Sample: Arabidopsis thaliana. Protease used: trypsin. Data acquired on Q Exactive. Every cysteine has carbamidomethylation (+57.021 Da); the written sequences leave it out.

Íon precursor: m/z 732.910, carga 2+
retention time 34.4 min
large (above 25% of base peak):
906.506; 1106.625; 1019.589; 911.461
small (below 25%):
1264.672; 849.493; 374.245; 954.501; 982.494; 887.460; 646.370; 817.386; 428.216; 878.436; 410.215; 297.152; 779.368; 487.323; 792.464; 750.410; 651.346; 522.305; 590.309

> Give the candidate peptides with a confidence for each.
1) ISGTSLGGGTFLGLGK (99%)

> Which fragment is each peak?
374.25 [y4], 487.32 [y5], 792.46 [y8], 849.49 [y9], 906.51 [y10], 1019.59 [y11], 1106.63 [y12], 1264.67 [y14], 428.22 [b5-H2O]

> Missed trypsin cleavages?
No.

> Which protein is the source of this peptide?
Pantothenate kinase 1 (PANK1, O80765), residues 174 to 189 (shared; other genes: 4).